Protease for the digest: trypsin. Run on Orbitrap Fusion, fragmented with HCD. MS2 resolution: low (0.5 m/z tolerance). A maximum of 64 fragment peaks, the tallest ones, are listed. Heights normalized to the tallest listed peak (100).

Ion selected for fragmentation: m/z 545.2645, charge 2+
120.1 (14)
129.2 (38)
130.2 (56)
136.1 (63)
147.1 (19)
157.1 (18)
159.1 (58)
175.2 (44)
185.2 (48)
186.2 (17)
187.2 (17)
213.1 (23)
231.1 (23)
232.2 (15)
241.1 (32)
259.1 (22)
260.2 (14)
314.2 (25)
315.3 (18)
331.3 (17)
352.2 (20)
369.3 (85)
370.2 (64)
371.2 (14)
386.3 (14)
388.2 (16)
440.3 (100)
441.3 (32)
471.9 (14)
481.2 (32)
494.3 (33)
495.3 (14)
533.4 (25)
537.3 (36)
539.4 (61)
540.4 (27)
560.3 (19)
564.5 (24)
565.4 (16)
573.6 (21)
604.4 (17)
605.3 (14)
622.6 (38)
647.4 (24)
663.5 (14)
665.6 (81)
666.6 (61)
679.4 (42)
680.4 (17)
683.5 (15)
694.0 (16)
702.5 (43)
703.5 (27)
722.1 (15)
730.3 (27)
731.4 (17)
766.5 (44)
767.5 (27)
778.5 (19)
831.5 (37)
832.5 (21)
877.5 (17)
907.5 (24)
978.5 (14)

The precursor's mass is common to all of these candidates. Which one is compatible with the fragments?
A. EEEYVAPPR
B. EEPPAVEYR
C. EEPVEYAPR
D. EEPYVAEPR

The answer is A.

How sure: 99%
Peak annotations: Y immonium at 136.1, y1-H2O at 157.1, y1 at 175.2, a2 at 231.1, b2-H2O at 241.1, b2 at 259.1, y3 at 369.3, b3 at 388.2, y4 at 440.3, y4 iso1 at 441.3, y5 at 539.4, y5 iso1 at 540.4, y6 at 702.5, y7 at 831.5, y7 iso1 at 832.5